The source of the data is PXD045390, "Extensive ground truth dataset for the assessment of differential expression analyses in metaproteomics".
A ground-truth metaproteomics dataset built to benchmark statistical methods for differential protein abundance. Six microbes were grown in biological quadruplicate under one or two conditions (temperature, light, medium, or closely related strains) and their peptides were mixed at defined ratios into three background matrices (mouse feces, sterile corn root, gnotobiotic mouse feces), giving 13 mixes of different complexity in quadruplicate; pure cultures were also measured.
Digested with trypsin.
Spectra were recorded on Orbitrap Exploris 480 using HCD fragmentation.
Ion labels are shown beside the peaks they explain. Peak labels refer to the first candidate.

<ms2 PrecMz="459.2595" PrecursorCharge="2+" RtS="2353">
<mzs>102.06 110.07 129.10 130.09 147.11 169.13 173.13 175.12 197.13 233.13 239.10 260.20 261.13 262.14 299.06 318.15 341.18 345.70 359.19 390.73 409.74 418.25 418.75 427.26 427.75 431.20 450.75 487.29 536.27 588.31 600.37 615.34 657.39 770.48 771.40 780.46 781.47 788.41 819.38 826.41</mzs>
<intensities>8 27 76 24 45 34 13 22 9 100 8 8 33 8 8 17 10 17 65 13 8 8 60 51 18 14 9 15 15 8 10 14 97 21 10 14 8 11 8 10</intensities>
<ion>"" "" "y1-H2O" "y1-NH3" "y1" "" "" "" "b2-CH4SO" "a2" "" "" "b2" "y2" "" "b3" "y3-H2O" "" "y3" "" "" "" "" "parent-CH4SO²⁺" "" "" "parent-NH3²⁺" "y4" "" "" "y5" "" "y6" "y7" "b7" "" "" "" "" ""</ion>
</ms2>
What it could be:
1) M(ox)LGLKPDK - very strong
Intensity explained: 63%
Observed mass: 916.504 Da